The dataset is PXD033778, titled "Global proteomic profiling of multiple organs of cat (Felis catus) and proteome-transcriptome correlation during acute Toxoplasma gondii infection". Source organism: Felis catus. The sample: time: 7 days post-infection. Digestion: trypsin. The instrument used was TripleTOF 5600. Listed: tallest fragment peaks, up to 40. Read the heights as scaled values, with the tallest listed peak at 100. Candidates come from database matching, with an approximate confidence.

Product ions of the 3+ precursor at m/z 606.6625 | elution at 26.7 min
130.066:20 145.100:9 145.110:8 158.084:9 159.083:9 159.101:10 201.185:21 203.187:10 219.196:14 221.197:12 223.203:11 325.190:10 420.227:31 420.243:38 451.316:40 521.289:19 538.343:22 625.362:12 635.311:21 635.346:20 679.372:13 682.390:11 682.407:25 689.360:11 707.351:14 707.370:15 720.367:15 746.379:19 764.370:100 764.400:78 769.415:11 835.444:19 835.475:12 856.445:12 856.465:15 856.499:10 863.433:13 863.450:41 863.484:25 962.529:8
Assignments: 451.316 [y1 +K[+304.2054]], 538.343 [y2 +S], 682.407 [y4 +GS], 856.465 [y6 +SS], 420.243 [b1 +[+304.2054]-D], 521.289 [b2 +T], 707.370 [b3 +W], 764.400 [b4 +G], 863.450 [b5 +V], 962.529 [b6 +V], 420.227 [y6-17(2+)], 689.360 [b3-18], 746.379 [b4-18], 679.372 [a3]
Best match: [+304.2054]-DTWGVVSSGSSK[+304.2054] (near certain)
PTMs: an iTRAQ 8-plex tag on the N-terminus and an iTRAQ 8-plex tag on K12
Formula: C65[13C]14H128N20[15N]2O26
Calculated mass: 1816.9781 Da
Error: -6.8 ppm
Cleavages seen: 9 of 11
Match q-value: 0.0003
From protein: Titin (TTN, A0ABI8A553)
Protein positions: 19792-19803
Protein's organism: Felis catus
Observed mass: 1816.966 Da